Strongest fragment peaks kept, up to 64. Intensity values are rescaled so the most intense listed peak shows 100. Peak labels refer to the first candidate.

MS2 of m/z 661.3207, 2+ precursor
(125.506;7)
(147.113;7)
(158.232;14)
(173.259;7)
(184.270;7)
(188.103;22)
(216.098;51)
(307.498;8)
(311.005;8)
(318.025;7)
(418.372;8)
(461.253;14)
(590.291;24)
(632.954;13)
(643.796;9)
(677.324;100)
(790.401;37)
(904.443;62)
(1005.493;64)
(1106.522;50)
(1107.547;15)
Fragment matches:
| m/z | ion |
|---|---|
| 461.253 | y4 |
| 590.291 | y5 +E |
| 677.324 | y6 +S |
| 790.401 | y7 +L |
| 904.443 | y8 +N |
| 1005.493 | y9 +T |
| 1106.522 | y10 +T |
| 216.098 | b2 +NT |
| 188.103 | a2 |
Interpretation: NTTTNLSEAQSR
ID confidence: 99%
Molecular formula: C51H88N18O23; Calculated mass: 1320.6270 Da; Mass error: -0.1 ppm; Cleavages seen: 7 of 11; Protein: Flagellin (fliC, P04949); Protein positions: 444-455; Protein's organism: Escherichia coli; Neutral mass: 1320.627 Da

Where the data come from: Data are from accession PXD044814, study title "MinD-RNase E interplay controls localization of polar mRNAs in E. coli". The sample under study is from Escherichia coli. The enzyme used for digestion was trypsin. Source instrument: Q Exactive Plus. Processing: isotope clusters collapsed and converted to charge 1; other peaks left as measured.